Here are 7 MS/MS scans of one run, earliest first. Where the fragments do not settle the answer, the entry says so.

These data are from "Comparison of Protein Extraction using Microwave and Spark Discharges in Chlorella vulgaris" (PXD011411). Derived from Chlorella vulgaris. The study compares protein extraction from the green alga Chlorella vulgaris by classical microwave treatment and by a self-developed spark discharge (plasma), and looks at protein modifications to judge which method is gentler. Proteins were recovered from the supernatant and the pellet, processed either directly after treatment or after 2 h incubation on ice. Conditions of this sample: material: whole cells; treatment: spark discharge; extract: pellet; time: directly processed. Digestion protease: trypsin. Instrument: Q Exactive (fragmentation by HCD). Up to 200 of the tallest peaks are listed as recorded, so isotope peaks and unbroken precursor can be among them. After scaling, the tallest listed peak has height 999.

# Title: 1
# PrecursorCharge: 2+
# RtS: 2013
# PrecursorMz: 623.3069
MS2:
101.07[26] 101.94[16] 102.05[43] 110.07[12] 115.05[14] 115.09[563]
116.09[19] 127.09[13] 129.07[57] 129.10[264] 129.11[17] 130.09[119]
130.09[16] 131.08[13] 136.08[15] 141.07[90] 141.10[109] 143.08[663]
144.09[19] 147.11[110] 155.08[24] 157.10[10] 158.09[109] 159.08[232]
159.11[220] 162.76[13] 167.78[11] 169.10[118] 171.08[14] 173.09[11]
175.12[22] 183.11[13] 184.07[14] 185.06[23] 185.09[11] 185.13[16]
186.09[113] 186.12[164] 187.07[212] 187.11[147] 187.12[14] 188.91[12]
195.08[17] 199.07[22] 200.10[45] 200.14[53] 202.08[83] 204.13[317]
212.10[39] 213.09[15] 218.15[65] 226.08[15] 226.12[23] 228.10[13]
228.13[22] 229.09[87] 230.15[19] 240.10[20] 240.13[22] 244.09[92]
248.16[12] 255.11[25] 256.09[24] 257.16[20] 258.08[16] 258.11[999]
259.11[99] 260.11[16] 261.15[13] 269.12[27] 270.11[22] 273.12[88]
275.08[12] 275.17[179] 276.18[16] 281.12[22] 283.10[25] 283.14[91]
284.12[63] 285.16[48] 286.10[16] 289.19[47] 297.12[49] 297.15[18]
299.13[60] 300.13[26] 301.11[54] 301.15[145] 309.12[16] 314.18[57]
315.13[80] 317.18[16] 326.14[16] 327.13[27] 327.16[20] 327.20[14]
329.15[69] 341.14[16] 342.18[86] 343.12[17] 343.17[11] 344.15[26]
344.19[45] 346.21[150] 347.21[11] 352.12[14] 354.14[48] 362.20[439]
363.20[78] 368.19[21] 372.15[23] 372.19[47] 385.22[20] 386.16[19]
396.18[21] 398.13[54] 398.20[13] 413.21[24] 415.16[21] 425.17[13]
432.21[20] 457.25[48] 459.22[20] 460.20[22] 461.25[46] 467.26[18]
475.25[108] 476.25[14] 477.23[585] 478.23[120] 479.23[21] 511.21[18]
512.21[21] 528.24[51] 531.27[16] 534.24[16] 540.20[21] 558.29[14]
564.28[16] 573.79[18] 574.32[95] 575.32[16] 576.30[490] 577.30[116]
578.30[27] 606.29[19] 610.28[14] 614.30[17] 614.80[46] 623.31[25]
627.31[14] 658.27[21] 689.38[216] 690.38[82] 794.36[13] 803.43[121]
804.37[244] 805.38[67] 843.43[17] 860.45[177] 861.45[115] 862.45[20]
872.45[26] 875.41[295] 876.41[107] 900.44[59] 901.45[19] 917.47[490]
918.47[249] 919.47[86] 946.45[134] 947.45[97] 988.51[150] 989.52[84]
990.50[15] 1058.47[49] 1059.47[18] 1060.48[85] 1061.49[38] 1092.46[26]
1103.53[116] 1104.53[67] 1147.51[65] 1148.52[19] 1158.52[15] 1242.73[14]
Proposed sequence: AADAGGNLVDSAK[Carbamidomethyl]
Estimated confidence: 0.65
Fragment ions: AG-28 internal at 101.07 | GG internal at 115.05 | a2 at 115.09 | a2 iso1 at 116.09 | AG internal at 129.07 | SA-28 internal at 131.08 | SA-18 internal at 141.07 | b2 at 143.08 | b2 iso1 at 144.09 | SA internal at 159.08 | AGG internal at 186.09 | y1-18 at 186.12 | AD internal at 187.07 | y1-17 at 187.11 | NL-28 internal at 200.14 | y1 at 204.13 | NL internal at 228.13 | GGN internal at 229.09 | b3-18 at 240.10 | DAG internal at 244.09 | y2-18 at 257.16 | b3 at 258.11 | b3 iso1 at 259.11 | y2 at 275.17 | y2 iso1 at 276.18 | GNL internal at 285.16 | AGGN internal at 300.13 | DAGG internal at 301.11 | a4 at 301.15 | ADAG internal at 315.13 | NLV internal at 327.20 | b4 at 329.15 | GGNL internal at 342.18 | y3-18 at 344.19 | y3 at 362.20 | y3 iso1 at 363.20 | b5 at 386.16 | y4-18 at 459.22 | y4-17 at 460.20 | y4 at 477.23 | y4 iso1 at 478.23 | b7-17 at 540.20 | y5-18 at 558.29 | y5 at 576.30 | y5 iso1 at 577.30 | y5 iso2 at 578.30 | precursor-18^2+ at 614.30 | precursor^2+ at 623.31 | y6 at 689.38 | y6 iso1 at 690.38 | y7 at 803.43 | y8-17 at 843.43 | y8 at 860.45 | y8 iso1 at 861.45 | y8 iso2 at 862.45 | y9-17 at 900.44 | y9-17 iso1 at 901.45 | y9 at 917.47 | y9 iso1 at 918.47 | y9 iso2 at 919.47 | y10 at 988.51 | y10 iso1 at 989.52 | y11 at 1103.53

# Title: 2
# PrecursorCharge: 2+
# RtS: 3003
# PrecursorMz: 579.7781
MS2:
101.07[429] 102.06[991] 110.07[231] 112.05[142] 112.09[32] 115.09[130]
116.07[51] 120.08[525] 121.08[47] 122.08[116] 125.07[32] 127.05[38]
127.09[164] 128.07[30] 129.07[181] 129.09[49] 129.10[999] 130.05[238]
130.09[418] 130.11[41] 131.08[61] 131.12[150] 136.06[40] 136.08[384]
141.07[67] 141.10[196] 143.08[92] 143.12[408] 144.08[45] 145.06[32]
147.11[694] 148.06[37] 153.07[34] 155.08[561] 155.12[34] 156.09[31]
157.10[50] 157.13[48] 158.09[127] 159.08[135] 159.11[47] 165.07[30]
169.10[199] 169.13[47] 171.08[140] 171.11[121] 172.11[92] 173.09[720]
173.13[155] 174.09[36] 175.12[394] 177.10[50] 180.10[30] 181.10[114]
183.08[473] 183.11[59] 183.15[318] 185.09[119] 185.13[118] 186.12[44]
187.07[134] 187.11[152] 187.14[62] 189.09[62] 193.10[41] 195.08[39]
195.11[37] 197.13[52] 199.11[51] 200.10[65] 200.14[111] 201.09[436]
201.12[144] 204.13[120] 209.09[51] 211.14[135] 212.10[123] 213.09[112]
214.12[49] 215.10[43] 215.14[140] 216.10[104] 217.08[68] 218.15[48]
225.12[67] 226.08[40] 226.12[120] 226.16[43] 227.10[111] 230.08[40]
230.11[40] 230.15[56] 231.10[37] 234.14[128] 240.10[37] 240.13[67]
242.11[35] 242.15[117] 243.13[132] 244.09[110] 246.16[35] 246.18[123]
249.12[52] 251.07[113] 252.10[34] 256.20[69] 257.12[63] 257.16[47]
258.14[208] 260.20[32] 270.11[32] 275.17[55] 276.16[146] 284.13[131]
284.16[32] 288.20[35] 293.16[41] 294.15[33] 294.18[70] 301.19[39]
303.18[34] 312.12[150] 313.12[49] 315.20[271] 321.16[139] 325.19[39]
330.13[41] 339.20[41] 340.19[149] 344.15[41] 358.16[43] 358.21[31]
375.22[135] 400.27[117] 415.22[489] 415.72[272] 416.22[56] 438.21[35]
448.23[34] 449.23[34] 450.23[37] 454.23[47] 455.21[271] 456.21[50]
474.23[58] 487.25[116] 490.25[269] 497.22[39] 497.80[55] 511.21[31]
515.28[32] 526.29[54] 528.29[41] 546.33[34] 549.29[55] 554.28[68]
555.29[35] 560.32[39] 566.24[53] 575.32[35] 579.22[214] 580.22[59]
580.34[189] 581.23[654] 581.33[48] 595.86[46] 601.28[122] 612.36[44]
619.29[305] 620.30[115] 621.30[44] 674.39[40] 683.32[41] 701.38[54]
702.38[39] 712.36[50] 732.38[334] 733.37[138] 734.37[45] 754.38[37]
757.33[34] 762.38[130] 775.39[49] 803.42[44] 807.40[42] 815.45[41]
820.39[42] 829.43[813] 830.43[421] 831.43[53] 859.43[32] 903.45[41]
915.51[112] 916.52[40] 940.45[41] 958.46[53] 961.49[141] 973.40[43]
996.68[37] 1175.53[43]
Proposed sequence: EAEPLQ[Deamidated]DVEK
Estimated confidence: 0.99
Formula: C49H79N11O21
Monoisotopic mass: 1157.5452 Da
Fragment ions: a1 at 102.06 | y1-18 at 129.10 | y1-17 at 130.09 | y1-18 iso1 at 130.11 | y1 at 147.11 | a2 at 173.09 | a2 iso1 at 174.09 | b2-18 at 183.08 | b2 at 201.09 | y2-18 at 258.14 | y2 at 276.16 | b3-18 at 312.12 | b3-18 iso1 at 313.12 | b3 at 330.13 | EPL internal at 340.19 | Q[Deamidated]DV internal at 344.15 | LQ[Deamidated]D internal at 358.16 | y3 at 375.22 | y7^2+ at 415.22 | y7^2+ iso1 at 415.72 | y7^2+ iso2 at 416.22 | PLQ[Deamidated]D internal at 455.21 | PLQ[Deamidated]D internal iso1 at 456.21 | y4 at 490.25 | PLQ[Deamidated]DV internal at 554.28 | PLQ[Deamidated]DV internal iso1 at 555.29 | y5-18 at 601.28 | y5 at 619.29 | y5 iso1 at 620.30 | y5 iso2 at 621.30 | y6 at 732.38 | y7 at 829.43 | y7 iso1 at 830.43

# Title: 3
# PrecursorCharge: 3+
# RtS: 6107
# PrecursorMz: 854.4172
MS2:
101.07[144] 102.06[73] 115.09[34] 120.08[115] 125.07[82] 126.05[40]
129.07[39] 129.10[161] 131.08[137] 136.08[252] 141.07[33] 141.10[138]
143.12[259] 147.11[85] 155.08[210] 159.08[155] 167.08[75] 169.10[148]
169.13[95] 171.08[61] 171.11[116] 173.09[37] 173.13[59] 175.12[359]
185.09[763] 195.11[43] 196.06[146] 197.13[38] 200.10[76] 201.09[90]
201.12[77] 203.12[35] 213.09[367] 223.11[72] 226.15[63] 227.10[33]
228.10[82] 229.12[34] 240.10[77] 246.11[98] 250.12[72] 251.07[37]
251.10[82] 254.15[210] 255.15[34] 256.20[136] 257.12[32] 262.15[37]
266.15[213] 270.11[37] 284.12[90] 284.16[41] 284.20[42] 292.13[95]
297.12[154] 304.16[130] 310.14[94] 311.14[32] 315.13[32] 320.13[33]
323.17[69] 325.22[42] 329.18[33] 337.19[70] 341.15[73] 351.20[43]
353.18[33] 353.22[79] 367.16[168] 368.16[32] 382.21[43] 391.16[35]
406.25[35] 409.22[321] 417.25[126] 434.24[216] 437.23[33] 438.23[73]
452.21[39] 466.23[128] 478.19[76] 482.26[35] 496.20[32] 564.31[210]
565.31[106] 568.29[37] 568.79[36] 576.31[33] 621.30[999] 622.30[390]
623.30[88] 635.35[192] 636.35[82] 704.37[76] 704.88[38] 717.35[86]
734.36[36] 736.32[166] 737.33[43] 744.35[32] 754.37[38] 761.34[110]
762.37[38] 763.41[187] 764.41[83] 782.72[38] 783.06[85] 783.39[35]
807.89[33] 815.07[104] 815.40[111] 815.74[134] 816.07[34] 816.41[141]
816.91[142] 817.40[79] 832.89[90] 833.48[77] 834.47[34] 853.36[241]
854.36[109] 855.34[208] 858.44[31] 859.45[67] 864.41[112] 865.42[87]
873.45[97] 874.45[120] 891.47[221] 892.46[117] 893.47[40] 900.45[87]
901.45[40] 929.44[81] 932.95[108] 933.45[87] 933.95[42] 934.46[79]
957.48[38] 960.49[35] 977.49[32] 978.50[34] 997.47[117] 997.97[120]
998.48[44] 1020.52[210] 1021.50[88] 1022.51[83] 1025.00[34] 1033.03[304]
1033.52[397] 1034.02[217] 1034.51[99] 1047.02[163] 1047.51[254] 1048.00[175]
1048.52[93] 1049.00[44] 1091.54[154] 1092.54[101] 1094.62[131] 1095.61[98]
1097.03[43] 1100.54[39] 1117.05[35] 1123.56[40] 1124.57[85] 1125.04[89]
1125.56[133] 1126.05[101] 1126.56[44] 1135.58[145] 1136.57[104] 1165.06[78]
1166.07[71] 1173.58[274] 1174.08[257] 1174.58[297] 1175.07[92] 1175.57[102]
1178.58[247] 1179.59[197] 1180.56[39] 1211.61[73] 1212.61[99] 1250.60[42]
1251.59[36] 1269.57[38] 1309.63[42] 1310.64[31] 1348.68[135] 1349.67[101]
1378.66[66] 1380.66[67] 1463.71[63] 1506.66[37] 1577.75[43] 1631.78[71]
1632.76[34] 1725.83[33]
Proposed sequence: SASYSPPAPAPAN[Deamidated]GLSAEQQAFLER as its M+1 isotope
Estimated confidence: 0.90
Formula: C112H170N30O39
Monoisotopic mass: 2559.2241 Da
Fragment ions: Imm-Q at 101.07 | Imm-E at 102.06 | Imm-F at 120.08 | a2 at 131.08 | Imm-Y at 136.08 | b2-18 at 141.07 | b2 at 159.08 | y1 at 175.12 | b3-18 at 228.10 | b3 at 246.11 | PPA internal at 266.15 | PAN[Deamidated] internal at 284.12 | y2 at 304.16 | GLSA internal at 329.18 | PAPA internal at 337.19 | PAN[Deamidated]G internal at 341.15 | SPPA internal at 353.18 | y6^2+ at 382.21 | b4-18 at 391.16 | y3 at 417.25 | PPAPA internal at 434.24 | y7-18^2+ at 437.23 | PAPAN[Deamidated] internal at 452.21 | b5-18 at 478.19 | b5 at 496.20 | y4 at 564.31 | y5 at 635.35 | y5 iso1 at 636.35 | b8 at 761.34 | y6 at 763.41 | y6 iso1 at 764.41 | y15-17^2+ at 807.89 | y15^2+ at 816.41 | y15^2+ iso1 at 816.91 | y7-18 at 873.45 | y7-17 at 874.45 | y7 at 891.47 | y17^2+ at 900.45 | b10 at 929.44 | y8 at 1020.52 | y20^2+ at 1033.03 | y20^2+ iso1 at 1033.52 | y20^2+ iso2 at 1034.02 | y20^2+ iso3 at 1034.51 | y9 at 1091.54 | y10 at 1178.58 | y10 iso1 at 1179.59 | b14 at 1269.57 | y12 at 1348.68 | y12 iso1 at 1349.67 | y13 at 1463.71 | y15 at 1631.78

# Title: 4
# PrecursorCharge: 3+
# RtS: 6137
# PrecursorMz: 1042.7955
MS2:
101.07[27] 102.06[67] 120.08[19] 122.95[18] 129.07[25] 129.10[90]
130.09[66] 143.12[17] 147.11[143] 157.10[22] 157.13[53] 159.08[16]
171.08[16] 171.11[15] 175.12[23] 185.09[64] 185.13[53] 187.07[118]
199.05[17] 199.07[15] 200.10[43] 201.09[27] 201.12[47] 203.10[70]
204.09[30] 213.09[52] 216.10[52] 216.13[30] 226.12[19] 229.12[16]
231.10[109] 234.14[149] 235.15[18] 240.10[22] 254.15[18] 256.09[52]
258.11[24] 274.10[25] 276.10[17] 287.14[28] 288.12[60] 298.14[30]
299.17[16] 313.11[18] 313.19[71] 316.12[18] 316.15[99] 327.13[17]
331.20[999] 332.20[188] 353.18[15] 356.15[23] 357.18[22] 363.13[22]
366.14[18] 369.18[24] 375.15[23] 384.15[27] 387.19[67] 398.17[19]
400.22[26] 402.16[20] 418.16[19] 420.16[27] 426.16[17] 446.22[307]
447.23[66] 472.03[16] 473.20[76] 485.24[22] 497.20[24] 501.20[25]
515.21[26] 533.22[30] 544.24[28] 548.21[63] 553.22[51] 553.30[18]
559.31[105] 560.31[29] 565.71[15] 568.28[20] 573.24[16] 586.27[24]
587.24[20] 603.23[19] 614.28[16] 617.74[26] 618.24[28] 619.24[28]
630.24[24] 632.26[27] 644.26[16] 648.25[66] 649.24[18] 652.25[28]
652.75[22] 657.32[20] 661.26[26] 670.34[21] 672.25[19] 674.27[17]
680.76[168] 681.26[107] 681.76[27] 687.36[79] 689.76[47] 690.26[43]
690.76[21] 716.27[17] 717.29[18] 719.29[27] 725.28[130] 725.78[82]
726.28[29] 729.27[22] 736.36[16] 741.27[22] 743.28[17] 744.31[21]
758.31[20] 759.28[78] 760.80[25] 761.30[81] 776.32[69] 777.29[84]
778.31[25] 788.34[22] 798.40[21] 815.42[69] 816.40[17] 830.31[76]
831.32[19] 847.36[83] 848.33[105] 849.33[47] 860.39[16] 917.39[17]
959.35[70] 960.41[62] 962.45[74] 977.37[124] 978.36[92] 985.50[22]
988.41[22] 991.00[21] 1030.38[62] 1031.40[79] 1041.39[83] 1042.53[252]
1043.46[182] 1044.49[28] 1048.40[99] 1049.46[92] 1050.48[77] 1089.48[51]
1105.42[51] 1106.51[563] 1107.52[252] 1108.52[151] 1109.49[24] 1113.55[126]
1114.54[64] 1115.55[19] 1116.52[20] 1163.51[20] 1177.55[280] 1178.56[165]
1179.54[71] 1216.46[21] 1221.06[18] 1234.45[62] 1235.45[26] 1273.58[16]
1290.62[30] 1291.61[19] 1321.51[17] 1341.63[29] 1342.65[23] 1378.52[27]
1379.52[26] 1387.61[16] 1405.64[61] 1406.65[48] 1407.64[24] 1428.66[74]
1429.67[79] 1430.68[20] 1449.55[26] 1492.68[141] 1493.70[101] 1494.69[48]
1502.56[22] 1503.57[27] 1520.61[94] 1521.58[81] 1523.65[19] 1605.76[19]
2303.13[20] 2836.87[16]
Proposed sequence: TEGSSADEAEAGESGAALSDLAGSM[Oxidation]QQLDPSK as its M+1 isotope
Estimated confidence: 0.99
Formula: C124H201N35O57S
Monoisotopic mass: 3124.3626 Da
Fragment ions: Imm-Q at 101.07 | Imm-E at 102.06 | AG internal at 129.07 | y1-18 at 129.10 | y1-17 at 130.09 | y1 at 147.11 | y3-18^2+ at 157.10 | AL-28 internal at 157.13 | SA internal at 159.08 | PS internal at 185.09 | AL internal at 185.13 | EG internal at 187.07 | GAA internal at 200.10 | EA internal at 201.09 | LS internal at 201.12 | a2 at 203.10 | b2-18 at 213.09 | SGA internal at 216.10 | y2-18 at 216.13 | DL internal at 229.12 | b2 at 231.10 | y2 at 234.14 | y2 iso1 at 235.15 | EAG-18 internal at 240.10 | EGS-18 internal at 256.09 | EAG internal at 258.11 | EGS internal at 274.10 | M[Oxidation]Q internal at 276.10 | SGAA internal at 287.14 | b3 at 288.12 | LSD-18 internal at 298.14 | y3-18 at 313.19 | LSD internal at 316.15 | y3 at 331.20 | y3 iso1 at 332.20 | QLD internal at 357.18 | SM[Oxidation]Q internal at 363.13 | b4 at 375.15 | ALSD internal at 387.19 | GSM[Oxidation]Q internal at 420.16 | y4 at 446.22 | y4 iso1 at 447.23 | QQLD internal at 485.24 | b6-18 at 515.21 | b6 at 533.22 | y5 at 559.31 | y5 iso1 at 560.31 | b7-18 at 630.24 | b7 at 648.25 | y6-17 at 670.34 | y6 at 687.36 | b8-18 at 759.28 | b8 at 777.29 | y7-17 at 798.40 | y7 at 815.42 | b9-18 at 830.31 | b9-18 iso1 at 831.32 | b9 at 848.33 | b9 iso1 at 849.33 | b10-18 at 959.35 | y8 at 962.45 | b10 at 977.37 | b11-18 at 1030.38 | b11-18 iso1 at 1031.40 | b11 at 1048.40 | y10-17 at 1089.48 | b12 at 1105.42 | y10 at 1106.51 | y10 iso1 at 1107.52 | y10 iso2 at 1108.52 | y11-64 at 1113.55 | y11 at 1177.55 | y11 iso1 at 1178.56 | b13-18 at 1216.46 | b13 at 1234.45 | b13 iso1 at 1235.45 | y12-17 at 1273.58 | y12 at 1290.62 | b14 at 1321.51 | b15 at 1378.52 | b15 iso1 at 1379.52 | y13 at 1405.64 | y13 iso1 at 1406.65 | b16 at 1449.55 | y14 at 1492.68 | y14 iso1 at 1493.70 | y14 iso2 at 1494.69 | b17-18 at 1502.56 | b17-18 iso1 at 1503.57 | b17 at 1520.61 | y15 at 1605.76

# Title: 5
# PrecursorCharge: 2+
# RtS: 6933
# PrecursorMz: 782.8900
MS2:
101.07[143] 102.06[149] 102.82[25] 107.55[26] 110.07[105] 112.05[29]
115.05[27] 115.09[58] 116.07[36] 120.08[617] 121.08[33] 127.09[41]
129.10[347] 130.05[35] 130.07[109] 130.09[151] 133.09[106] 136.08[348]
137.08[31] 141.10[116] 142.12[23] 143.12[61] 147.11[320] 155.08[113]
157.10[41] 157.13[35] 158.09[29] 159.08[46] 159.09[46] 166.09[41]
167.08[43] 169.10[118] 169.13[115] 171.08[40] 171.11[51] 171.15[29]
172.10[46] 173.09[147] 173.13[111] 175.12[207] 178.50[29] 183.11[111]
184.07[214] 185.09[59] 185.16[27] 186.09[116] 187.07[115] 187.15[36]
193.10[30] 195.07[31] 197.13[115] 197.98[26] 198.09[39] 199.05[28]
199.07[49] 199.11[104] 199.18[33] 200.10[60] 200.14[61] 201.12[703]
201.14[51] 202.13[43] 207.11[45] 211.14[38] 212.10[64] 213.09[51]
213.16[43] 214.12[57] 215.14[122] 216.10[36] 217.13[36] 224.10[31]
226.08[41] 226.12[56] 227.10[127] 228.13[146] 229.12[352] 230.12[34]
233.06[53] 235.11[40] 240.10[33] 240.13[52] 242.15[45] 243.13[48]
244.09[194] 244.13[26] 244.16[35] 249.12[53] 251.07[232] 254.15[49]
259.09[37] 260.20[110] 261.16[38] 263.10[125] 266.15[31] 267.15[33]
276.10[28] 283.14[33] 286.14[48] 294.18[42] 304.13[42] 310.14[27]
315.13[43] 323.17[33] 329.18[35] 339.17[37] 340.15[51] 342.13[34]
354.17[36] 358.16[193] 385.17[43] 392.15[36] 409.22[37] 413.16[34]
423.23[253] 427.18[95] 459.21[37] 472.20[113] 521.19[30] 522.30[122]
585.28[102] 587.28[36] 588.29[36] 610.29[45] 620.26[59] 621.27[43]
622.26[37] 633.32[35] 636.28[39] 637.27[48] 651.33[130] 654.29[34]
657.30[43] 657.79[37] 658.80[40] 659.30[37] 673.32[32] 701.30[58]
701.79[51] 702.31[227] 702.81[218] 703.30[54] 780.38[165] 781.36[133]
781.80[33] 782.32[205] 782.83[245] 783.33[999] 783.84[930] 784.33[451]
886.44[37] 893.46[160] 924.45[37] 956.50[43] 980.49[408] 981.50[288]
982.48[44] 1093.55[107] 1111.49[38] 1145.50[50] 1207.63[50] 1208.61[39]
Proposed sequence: DLENLSIEEVM[Dioxidation]LK
Estimated confidence: 0.90
Formula: C66H113N15O26S
Monoisotopic mass: 1563.7702 Da
Fragment ions: Imm-E at 102.06 | y1-18 at 129.10 | y1-17 at 130.09 | y1 at 147.11 | a2 at 201.12 | a2 iso1 at 202.13 | b2 at 229.12 | y2 at 260.20 | b3-18 at 340.15 | b3 at 358.16 | EVM[Dioxidation] internal at 392.15 | y3 at 423.23 | b4 at 472.20 | EEVM[Dioxidation] internal at 521.19 | y4 at 522.30 | b5 at 585.28 | y5 at 651.33 | y6 at 780.38 | y7 at 893.46 | y8 at 980.49 | y8 iso1 at 981.50 | y10 at 1207.63

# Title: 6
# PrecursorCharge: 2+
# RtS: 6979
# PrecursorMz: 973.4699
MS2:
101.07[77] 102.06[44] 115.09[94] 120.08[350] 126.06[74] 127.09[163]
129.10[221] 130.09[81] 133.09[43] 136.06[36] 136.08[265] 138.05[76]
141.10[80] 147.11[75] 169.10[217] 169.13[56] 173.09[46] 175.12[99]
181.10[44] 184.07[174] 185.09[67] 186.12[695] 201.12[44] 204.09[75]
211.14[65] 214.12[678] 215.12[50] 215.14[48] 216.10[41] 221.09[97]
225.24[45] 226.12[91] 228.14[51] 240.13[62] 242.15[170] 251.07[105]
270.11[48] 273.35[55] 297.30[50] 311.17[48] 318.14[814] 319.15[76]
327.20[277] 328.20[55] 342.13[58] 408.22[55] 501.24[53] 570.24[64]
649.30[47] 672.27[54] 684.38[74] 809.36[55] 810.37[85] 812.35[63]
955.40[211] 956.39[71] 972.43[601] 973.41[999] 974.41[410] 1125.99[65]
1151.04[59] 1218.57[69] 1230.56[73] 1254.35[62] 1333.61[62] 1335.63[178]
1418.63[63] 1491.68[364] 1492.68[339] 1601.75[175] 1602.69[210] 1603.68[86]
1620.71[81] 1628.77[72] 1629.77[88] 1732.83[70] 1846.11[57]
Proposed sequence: NVLQGTDEEEFRPIPW[Oxidation]
Estimated confidence: 0.75
Fragment ions: Imm-Q at 101.07 | Imm-E at 102.06 | Imm-F at 120.08 | a2 at 186.12 | PI internal at 211.14 | b2 at 214.12 | b2 iso1 at 215.12 | y1 at 221.09 | LQ internal at 242.15 | y2 at 318.14 | y2 iso1 at 319.15 | b3 at 327.20 | b3 iso1 at 328.20 | y5 at 684.38 | y13^2+ at 810.37 | y9 at 1218.57 | y10 at 1333.61 | y12 at 1491.68 | y12 iso1 at 1492.68 | y13-17 at 1602.69 | y13-17 iso1 at 1603.68 | b14 at 1628.77 | b14 iso1 at 1629.77 | y14 at 1732.83

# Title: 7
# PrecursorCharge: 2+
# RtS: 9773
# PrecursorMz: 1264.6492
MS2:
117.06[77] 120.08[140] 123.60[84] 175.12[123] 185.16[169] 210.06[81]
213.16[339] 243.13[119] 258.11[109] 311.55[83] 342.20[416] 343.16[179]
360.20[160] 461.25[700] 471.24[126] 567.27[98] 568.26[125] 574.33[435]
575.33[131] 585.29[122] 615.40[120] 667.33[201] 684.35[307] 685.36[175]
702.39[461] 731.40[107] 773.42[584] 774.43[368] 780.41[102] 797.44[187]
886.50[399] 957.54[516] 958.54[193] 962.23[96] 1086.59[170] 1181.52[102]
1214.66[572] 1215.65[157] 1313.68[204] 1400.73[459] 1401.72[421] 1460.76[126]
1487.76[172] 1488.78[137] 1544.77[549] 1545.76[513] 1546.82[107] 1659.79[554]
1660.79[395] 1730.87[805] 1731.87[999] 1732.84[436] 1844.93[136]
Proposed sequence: VLELDNIADGSSVQEALAQITGQR as its M+1 isotope
Estimated confidence: 0.99
Formula: C106H179N31O40
Monoisotopic mass: 2526.2926 Da
Fragment ions: y1 at 175.12 | a2 at 185.16 | b2 at 213.16 | LE internal at 243.13 | QE internal at 258.11 | b3 at 342.20 | LDN internal at 343.16 | y3 at 360.20 | y4 at 461.25 | LELD internal at 471.24 | y5 at 574.33 | y5 iso1 at 575.33 | b6-17 at 667.33 | b6 at 684.35 | b6 iso1 at 685.36 | y6 at 702.39 | y7 at 773.42 | y7 iso1 at 774.43 | b7-17 at 780.41 | b7 at 797.44 | y8 at 886.50 | y9 at 957.54 | y9 iso1 at 958.54 | y10 at 1086.59 | y11 at 1214.66 | b13 at 1313.68 | y13 at 1400.73 | y14 at 1487.76 | y15 at 1544.77 | y15 iso1 at 1545.76 | y17 at 1730.87 | y17 iso1 at 1731.87